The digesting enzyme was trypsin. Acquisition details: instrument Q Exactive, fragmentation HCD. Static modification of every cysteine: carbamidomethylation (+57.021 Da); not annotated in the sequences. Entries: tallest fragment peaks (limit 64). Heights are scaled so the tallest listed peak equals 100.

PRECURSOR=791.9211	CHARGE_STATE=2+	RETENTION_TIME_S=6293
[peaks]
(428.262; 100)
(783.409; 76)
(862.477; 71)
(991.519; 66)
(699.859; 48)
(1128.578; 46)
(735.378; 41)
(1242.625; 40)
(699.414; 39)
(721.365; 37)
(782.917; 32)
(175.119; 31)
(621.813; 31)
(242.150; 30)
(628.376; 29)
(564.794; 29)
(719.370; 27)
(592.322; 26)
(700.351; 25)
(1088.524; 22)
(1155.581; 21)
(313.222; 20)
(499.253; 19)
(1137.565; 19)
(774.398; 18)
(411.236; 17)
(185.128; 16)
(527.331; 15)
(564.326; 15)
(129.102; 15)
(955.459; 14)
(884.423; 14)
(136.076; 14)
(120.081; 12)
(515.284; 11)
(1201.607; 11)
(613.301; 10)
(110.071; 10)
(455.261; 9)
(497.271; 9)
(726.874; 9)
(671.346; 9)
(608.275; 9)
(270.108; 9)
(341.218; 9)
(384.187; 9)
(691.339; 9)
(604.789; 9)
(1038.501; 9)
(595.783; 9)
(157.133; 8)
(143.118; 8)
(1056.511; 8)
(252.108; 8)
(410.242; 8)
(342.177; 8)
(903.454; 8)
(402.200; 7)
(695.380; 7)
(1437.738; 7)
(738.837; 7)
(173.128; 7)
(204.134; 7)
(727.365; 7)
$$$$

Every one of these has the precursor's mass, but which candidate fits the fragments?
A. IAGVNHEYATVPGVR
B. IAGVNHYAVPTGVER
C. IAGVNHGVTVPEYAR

Best fit: A
Matching b and y ions: 24 for A, 14 for B and 14 for C.

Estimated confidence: confident, 99%
Explained peaks: immonium H = 110.071; immonium Y = 136.076; a2 = 157.133; y1 = 175.119; b2 = 185.128; b3 = 242.150; internal NH = 252.108; a4 = 313.222; b4 = 341.218; internal AGVN = 342.177; y4-NH3 = 411.236; y4 = 428.262; b5 = 455.261; y5 = 527.331; a6 = 564.326; y10 2+ = 564.794; b6 = 592.322; y11-NH3 2+ = 613.301; y11 2+ = 621.813; y6 = 628.376; y12 2+ = 671.346; y7 = 699.414; y13 2+ = 699.859; b7 = 721.365; y14 2+ = 735.378; p-H2O 2+ = 782.917; p-NH3 2+ = 783.409; y8 = 862.477; b8 = 884.423; b9 = 955.459; y9 = 991.519; b10-H2O = 1038.501; b10 = 1056.511; y10 = 1128.578; b11-H2O = 1137.565; b11 = 1155.581; y11 = 1242.625